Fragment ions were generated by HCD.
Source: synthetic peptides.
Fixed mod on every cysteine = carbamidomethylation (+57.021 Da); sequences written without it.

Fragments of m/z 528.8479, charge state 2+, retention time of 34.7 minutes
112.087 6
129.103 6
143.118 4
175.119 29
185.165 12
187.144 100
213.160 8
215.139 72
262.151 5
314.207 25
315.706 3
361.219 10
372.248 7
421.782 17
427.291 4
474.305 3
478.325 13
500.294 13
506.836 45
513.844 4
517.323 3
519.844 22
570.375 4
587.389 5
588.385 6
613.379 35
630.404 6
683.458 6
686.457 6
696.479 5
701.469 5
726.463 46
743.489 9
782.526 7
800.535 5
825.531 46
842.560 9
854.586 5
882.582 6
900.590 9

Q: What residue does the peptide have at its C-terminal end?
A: It is arginine (R).

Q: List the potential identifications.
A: TLVILRVSR (prob. 0.99)

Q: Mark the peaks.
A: 112.087 Imm-R-NH3, 175.119 y1, 185.165 int. LV-CO, 187.144 a2, 213.160 int. LV, 215.139 b2, 262.151 y2, 314.207 b3, 315.706 y5^2, 361.219 y3, 372.248 y6^2, 421.782 y7^2, 427.291 b4, 478.325 y8^2, 500.294 y4-NH3, 517.323 y4, 519.844 parent-H2O^2, 613.379 y5-NH3, 630.404 y5, 696.479 b6, 726.463 y6-NH3, 743.489 y6, 825.531 y7-NH3, 842.560 y7, 854.586 a8, 882.582 b8

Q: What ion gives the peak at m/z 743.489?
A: Assignment for m/z 743.489: y6, i.e. the last 6 residues (ILRVSR), charge 1+.

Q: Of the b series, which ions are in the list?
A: b2, b3, b4, b6 and b8.

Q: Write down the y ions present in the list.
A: y1, y2, y3, y4, y5, y6, y7 and y8.

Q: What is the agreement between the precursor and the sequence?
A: We calculate m/z 528.8480, so the error is -0.3 ppm.